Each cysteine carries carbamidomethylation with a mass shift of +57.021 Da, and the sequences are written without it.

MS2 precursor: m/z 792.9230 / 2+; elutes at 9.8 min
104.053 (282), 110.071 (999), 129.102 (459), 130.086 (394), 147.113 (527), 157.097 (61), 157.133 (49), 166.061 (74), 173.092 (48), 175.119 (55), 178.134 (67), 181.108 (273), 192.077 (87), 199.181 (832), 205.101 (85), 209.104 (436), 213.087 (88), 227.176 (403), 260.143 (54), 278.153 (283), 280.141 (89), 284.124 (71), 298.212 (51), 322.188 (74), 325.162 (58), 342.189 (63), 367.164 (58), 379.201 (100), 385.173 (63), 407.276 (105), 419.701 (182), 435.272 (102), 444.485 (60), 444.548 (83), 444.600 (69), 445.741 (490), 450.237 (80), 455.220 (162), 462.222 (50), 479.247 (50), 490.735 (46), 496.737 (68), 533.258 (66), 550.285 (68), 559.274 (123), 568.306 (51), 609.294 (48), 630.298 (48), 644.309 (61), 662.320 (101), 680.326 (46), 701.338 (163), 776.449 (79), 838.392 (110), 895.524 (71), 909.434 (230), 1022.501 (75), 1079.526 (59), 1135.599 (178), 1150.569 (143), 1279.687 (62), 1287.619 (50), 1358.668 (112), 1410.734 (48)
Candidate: IIAHANRFPDATMK
Estimated confidence: 99%
PTMs: none
Formula: C70H113N21O19S
Theoretical neutral mass: 1583.8242 Da
Bond coverage: 10 of 13
Measured neutral mass: 1583.831 Da
Order not fixed by the main ion series: N6-R7, P9-D10
Peak identities:
104.053: imm M
110.071: imm H
129.102: y1-H2O
130.086: y1-NH3
147.113: y1
173.092: int AT
181.108: int AH-CO
199.181: a2
209.104: int AH
213.087: int PD
227.176: b2
260.143: y2-H2O
278.153: y2
280.141: int AHA
284.124: int PDA
298.212: b3
322.188: int IAH
342.189: int ANR
379.201: y3
385.173: int PDAT
407.276: a4
435.272: b4
450.237: y4
479.247: int HANR
568.306: b10²⁺
644.309: y11²⁺
662.320: y6
776.449: b7
1079.526: y9
1135.599: b10
1150.569: y10
1287.619: y11
1358.668: y12

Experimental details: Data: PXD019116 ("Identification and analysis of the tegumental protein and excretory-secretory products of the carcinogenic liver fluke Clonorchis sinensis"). Species in the dataset: Rattus norvegicus and Clonorchis sinensis. Proteolysis: trypsin. For these measurements the instrument was LTQ Orbitrap Elite.